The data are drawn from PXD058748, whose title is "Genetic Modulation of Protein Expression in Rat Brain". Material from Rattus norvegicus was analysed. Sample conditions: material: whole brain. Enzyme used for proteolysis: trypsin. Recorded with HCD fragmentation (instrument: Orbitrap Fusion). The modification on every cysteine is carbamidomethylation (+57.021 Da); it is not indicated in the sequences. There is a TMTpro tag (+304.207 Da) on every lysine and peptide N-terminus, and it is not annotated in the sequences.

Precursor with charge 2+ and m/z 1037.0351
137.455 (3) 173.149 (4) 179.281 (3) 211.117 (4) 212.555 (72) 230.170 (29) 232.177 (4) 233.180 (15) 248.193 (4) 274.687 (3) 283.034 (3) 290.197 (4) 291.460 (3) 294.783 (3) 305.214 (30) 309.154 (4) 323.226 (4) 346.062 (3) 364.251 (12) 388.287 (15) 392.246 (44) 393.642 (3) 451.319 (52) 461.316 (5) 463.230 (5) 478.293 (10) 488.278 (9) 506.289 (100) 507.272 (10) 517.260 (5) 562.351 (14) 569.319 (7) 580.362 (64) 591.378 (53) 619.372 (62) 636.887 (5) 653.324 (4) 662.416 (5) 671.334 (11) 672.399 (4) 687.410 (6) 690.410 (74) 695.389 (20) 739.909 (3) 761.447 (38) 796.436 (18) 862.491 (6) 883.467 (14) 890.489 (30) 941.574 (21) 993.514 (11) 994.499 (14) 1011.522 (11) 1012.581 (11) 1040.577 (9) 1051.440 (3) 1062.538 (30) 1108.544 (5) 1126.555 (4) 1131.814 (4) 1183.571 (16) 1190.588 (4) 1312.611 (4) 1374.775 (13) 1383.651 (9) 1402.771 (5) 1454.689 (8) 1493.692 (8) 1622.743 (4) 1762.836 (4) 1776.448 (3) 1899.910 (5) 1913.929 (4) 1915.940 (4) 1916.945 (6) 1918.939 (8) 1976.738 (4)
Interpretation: SNIAAEGDQSTDEK, 0.99
Mods: only the fixed ones; Elemental formula: C73[13C]14H143N19[15N]4O34; Precursor error: +1.8 ppm; Intensity explained: 69%; Bonds covered: 13 of 13; Source protein: Nuclear receptor coactivator 7 (Ncoa7, F1LWN1); Measured neutral mass: 2072.056 Da
Fragment annotation: 305.214 whole tag; 364.251 a1; 392.246 b1; 451.319 y1; 478.293 a2; 488.278 b2-18; 506.289 b2; 562.351 y2-18; 580.362 y2; 591.378 a3; 619.372 b3; 662.416 a4; 672.399 b4-18; 690.410 b4; 695.389 y3; 761.447 b5; 796.436 y4; 862.491 a6; 883.467 y5; 890.489 b6; 993.514 y6-18; 994.499 y6-17; 1011.522 y6; 1062.538 b8; 1108.544 y7-18; 1126.555 y7; 1183.571 y8; 1190.588 b9; 1312.611 y9; 1383.651 y10; 1454.689 y11; 1493.692 b12; 1622.743 b13